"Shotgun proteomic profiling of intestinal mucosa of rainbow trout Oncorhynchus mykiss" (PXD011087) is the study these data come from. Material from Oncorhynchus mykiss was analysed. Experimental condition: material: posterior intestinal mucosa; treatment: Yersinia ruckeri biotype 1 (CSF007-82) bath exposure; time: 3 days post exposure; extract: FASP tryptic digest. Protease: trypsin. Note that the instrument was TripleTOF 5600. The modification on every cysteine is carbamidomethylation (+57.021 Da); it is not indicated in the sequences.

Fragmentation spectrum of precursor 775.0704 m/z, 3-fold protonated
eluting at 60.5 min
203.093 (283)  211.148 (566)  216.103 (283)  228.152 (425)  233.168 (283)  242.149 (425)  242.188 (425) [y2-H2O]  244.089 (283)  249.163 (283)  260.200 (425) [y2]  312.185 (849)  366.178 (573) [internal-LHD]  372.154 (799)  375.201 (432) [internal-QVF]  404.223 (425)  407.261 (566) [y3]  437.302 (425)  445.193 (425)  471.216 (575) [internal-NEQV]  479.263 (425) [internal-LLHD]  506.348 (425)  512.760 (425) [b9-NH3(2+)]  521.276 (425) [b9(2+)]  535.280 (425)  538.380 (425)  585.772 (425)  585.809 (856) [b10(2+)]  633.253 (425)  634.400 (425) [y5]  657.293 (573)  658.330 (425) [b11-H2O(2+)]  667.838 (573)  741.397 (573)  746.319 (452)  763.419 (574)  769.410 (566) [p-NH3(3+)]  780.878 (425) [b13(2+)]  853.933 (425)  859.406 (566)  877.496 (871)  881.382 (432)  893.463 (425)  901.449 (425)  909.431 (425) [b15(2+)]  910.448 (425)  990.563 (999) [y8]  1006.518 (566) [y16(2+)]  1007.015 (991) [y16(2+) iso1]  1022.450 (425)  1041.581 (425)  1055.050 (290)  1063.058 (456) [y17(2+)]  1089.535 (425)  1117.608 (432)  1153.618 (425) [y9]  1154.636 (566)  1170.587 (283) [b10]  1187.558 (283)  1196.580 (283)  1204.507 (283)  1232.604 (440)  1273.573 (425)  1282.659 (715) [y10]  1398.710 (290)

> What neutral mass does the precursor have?
2322.189 Da, calculated as (m/z − 1.00728) × 3.

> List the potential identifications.
TPILLHDHNEYLNEQVFLK (near certain)